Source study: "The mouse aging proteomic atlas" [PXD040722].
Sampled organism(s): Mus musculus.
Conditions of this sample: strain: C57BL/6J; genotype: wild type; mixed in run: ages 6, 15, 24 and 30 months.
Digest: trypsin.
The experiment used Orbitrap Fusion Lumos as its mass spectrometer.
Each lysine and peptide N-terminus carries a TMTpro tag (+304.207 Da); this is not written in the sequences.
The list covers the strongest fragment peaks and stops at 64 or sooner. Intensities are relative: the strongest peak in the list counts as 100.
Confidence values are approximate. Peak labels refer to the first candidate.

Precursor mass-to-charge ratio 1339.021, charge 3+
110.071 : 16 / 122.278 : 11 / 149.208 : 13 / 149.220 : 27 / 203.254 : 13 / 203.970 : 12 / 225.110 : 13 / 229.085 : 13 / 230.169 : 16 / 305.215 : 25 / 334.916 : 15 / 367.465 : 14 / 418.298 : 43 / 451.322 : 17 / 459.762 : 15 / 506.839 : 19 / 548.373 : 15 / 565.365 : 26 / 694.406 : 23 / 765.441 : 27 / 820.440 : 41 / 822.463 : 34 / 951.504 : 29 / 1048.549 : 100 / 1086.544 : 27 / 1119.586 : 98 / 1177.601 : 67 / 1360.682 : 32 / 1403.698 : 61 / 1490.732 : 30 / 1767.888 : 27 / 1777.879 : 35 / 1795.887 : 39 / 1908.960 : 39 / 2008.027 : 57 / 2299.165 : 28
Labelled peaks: y1 = 451.322, y2 = 565.365, y3 = 694.406, y4 = 765.441, y5 = 822.463, y6 = 951.504, y8 = 1177.601, y10 = 1403.698, y11 = 1490.732, b1 = 418.298, b5 = 820.440, b7 = 1048.549, b8 = 1119.586, b11 = 1360.682, b15 = 1795.887, b16 = 1908.960, b17 = 2008.027, b19 = 2299.165, b15-H2O = 1777.879, a3 = 548.373, a15 = 1767.888, H immonium = 110.071, cleaved tag = 305.215
Assignment: LSAEDLDAPGSPNSHIVYQLLSPEPEEGAENK 0.99
Modifications: only the fixed ones | Theoretical neutral mass: 4014.0355 Da | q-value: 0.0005 | Residues whose order the peaks leave open: S2-D5, L6-D7, P9-S11, P12-H15, Y18-Q19, P23-E24, P25-E26